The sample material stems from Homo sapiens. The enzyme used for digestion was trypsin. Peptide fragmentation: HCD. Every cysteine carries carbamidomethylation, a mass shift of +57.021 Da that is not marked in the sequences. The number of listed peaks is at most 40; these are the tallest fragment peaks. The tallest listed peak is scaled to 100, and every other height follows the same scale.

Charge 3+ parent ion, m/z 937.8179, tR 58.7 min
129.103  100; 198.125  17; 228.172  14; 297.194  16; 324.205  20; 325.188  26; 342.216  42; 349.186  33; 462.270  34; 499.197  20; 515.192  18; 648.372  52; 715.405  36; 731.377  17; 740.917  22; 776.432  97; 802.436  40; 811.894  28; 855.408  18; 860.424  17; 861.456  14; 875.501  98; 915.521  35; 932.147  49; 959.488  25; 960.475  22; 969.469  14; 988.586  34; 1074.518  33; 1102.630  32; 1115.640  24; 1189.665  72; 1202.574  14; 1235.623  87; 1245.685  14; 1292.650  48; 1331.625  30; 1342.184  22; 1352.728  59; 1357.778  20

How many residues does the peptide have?
24 residues in total.

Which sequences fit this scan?
KVNPYEEVDQEKYSNLVQSVLSSR
Probability correct: 99%

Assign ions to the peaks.
228.172: b2 | 324.205: b3-H2O | 325.188: b3-NH3 | 342.216: b3 | 349.186: y3 | 462.270: y4 | 648.372: y6 | 731.377: b6 | 740.917: y13++ | 776.432: y7 | 811.894: b13++ | 855.408: b14++ | 860.424: b7 | 875.501: y8 | 932.147: parent-NH3+++ | 959.488: b8 | 988.586: y9 | 1074.518: b9 | 1102.630: y10 | 1189.665: y11 | 1202.574: b10 | 1235.623: y21++ | 1292.650: y22++ | 1331.625: b11 | 1342.184: y23++ | 1352.728: y12

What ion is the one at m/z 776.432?
The peak at m/z 776.432 is assigned to y7, which represents the last 7 residues (QSVLSSR), charge 1+.